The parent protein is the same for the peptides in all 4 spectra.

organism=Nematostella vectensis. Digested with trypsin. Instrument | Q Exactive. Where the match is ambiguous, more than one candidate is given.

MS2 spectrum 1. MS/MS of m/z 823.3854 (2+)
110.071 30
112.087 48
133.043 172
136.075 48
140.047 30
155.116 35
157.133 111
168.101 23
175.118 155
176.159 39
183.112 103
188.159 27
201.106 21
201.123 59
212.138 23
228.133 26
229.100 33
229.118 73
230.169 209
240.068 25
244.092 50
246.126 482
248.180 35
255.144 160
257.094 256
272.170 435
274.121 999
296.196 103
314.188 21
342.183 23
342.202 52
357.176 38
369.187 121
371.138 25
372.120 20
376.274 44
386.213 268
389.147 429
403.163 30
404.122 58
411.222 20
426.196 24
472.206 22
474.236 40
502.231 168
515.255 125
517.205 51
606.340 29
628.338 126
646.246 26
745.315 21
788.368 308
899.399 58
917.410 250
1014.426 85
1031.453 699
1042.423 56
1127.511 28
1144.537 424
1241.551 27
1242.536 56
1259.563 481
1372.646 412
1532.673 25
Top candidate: LC[Carbamidomethyl]LDINEC[Carbamidomethyl]LENPR (99%)
Marked peaks:
- imm R-NH3, 112.09
- imm C(cam), 133.04
- y1, 175.12
- int. LD-CO, 201.12
- int. IN, 228.13
- int. LD, 229.12
- int. NE, 244.09
- a2, 246.13
- y2-NH3, 255.14
- y2, 272.17
- b2, 274.12
- int. LDI, 342.20
- int. INE, 357.18
- y3-NH3, 369.19
- y3, 386.21
- int. C[Carbamidomethyl]LD, 389.15
- int. EC[Carbamidomethyl]L, 403.16
- int. NEC[Carbamidomethyl], 404.12
- a4, 474.24
- b4, 502.23
- y4, 515.26
- int. INEC[Carbamidomethyl], 517.21
- y5, 628.34
- y6, 788.37
- y7-H2O, 899.40
- y7, 917.41
- y8-NH3, 1014.43
- y8, 1031.45
- y9-NH3, 1127.51
- y9, 1144.54
- y10-H2O, 1241.55
- b10-H2O, 1242.54
- y10, 1259.56
- y11, 1372.65
- y12, 1532.67

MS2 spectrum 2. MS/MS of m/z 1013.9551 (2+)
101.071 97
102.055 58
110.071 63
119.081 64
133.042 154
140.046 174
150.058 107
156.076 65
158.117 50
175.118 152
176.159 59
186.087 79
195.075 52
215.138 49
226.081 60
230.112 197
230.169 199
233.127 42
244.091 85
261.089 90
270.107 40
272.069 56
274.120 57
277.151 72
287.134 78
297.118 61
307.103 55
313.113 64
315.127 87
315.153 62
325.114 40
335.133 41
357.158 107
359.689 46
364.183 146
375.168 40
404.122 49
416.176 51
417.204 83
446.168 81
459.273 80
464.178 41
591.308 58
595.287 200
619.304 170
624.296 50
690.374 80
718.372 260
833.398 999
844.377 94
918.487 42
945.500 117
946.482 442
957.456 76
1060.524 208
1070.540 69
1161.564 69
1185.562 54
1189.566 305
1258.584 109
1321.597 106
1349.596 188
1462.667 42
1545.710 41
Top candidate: [TMT6plex]-TQC[Carbamidomethyl]VDINEC[Carbamidomethyl]LTQGEM (99%)
Marked peaks:
- imm Q, 101.07
- imm E, 102.06
- imm C(cam), 133.04
- y1, 150.06
- int. QG, 186.09
- int. LT, 215.14
- int. NE-H2O, 226.08
- int. TQ, 230.11
- intact tag, 230.17
- int. NE, 244.09
- y2-H2O, 261.09
- int. C[Carbamidomethyl]L, 274.12
- int. TQG, 287.13
- int. QGE-H2O, 297.12
- int. QGE, 315.13
- int. C[Carbamidomethyl]LT-H2O, 357.16
- int. C[Carbamidomethyl]LT, 375.17
- int. NEC[Carbamidomethyl], 404.12
- int. TQGE, 416.18
- y4-H2O, 446.17
- b2, 459.27
- y4, 464.18
- a3, 591.31
- b3, 619.30
- a4, 690.37
- b4, 718.37
- b5, 833.40
- a6, 918.49
- b6, 946.48
- b7, 1060.52
- a8, 1161.56
- b8, 1189.57
- a9, 1321.60
- b9, 1349.60
- b10, 1462.67
- b11-H2O, 1545.71

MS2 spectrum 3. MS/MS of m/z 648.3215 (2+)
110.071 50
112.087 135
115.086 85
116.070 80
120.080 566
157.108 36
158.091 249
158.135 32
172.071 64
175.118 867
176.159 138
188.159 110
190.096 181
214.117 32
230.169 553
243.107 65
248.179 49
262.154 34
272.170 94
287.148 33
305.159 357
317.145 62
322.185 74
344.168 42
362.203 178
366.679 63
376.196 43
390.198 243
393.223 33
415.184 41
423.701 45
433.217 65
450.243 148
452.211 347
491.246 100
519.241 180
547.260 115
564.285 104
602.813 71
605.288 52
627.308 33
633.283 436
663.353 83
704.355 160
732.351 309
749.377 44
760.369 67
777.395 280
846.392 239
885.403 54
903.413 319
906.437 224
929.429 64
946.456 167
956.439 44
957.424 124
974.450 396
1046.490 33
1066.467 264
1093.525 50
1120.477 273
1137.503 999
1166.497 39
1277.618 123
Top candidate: [TMT6plex]-C[Carbamidomethyl]Q[Deamidated]NVNGAFR (99%)
Marked peaks:
- imm R-NH3, 112.09
- imm F, 120.08
- y1-H2O, 157.11
- y1-NH3, 158.09
- int. NG, 172.07
- y1, 175.12
- int. NV, 214.12
- intact tag, 230.17
- int. NGA, 243.11
- y2-NH3, 305.16
- y2, 322.19
- a1, 362.20
- y3-NH3, 376.20
- b1, 390.20
- y3, 393.22
- y4-NH3, 433.22
- y4, 450.24
- a2, 491.25
- b2, 519.24
- y5-NH3, 547.26
- y5, 564.29
- a3, 605.29
- b3, 633.28
- y6, 663.35
- a4, 704.36
- b4, 732.35
- y7-NH3, 760.37
- y7, 777.40
- b5, 846.39
- b6-H2O, 885.40
- b6, 903.41
- y8, 906.44
- a7, 946.46
- b7-H2O, 956.44
- b7-NH3, 957.42
- b7, 974.45

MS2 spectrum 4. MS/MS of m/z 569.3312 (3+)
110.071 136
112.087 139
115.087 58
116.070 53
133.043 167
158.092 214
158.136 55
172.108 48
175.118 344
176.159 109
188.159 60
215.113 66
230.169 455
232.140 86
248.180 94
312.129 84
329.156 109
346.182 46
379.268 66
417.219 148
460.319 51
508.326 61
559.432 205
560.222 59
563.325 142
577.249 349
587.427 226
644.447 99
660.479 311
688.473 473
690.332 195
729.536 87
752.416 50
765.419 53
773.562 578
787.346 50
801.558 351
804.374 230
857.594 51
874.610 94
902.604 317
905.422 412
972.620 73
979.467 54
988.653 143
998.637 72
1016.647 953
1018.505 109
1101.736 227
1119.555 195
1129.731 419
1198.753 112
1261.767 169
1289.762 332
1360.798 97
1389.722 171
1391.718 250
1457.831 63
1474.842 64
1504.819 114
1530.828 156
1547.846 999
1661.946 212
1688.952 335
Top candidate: [TMT6plex]-K[TMT6plex]TITNIC[Carbamidomethyl]ANGR (99%)
Marked peaks:
- imm R-NH3, 112.09
- imm C(cam), 133.04
- y1-NH3, 158.09
- y1, 175.12
- y2-NH3, 215.11
- intact tag, 230.17
- y2, 232.14
- y3-NH3, 329.16
- y3, 346.18
- y4, 417.22
- a1, 559.43
- y5-NH3, 560.22
- parent-H2O³⁺, 563.33
- y5, 577.25
- b1, 587.43
- a2, 660.48
- b2, 688.47
- y6, 690.33
- a3, 773.56
- y7-NH3, 787.35
- b3, 801.56
- y7, 804.37
- a4, 874.61
- b4, 902.60
- y8, 905.42
- a5, 988.65
- b5-H2O, 998.64
- b5, 1016.65
- y9, 1018.51
- a6, 1101.74
- y10, 1119.56
- b6, 1129.73
- a7, 1261.77
- b7, 1289.76
- b8, 1360.80
- b9, 1474.84

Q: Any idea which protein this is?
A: Uncharacterized protein (NEMVEDRAFT_v1g11770, A7SBY8).

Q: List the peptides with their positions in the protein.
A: KTITNICANGR (68-78), CQNVNGAFR (240-248), TQCVDINECLTQGEM (262-276), LCLDINECLENPR (393-405).

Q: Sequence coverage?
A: Sequence coverage: 48/467 residues, 10%.